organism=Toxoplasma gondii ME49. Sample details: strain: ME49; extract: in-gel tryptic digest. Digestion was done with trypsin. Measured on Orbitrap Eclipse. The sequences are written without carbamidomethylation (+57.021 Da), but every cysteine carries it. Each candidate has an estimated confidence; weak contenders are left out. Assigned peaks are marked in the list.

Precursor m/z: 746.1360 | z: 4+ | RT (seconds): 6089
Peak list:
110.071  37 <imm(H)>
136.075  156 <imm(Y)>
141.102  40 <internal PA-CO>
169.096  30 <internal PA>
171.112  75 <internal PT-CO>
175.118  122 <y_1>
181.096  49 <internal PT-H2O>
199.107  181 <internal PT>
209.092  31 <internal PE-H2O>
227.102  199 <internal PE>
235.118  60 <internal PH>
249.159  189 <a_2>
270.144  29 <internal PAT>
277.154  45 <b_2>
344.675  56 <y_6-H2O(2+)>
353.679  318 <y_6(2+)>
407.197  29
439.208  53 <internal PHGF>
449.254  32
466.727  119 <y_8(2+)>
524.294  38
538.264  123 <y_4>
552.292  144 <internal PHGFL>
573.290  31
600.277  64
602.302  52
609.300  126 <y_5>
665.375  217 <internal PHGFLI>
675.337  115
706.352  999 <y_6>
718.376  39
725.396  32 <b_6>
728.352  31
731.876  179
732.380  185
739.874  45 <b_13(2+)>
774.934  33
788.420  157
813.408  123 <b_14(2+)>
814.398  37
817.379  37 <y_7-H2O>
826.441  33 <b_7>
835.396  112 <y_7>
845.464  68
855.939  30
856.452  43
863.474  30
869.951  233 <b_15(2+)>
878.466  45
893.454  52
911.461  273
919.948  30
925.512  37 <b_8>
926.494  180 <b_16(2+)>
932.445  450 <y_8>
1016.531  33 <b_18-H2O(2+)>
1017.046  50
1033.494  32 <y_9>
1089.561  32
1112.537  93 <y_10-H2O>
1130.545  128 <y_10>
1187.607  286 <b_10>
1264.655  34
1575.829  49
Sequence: LYPTIHTVFDPHGFLIPTPEPATFDR [0.99]
Monoisotopic mass: 2980.5123 Da
Cleavages seen: 16 of 25
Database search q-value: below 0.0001
From protein: Nrap protein (TGME49_207720, S8GKT4)
Location: 1392-1417
Organism: Toxoplasma gondii
Neutral mass: 2980.515 Da
Residues whose order the peaks leave open: L1-Y2, P3-H6, F9-D10, P11-G13, T23-D25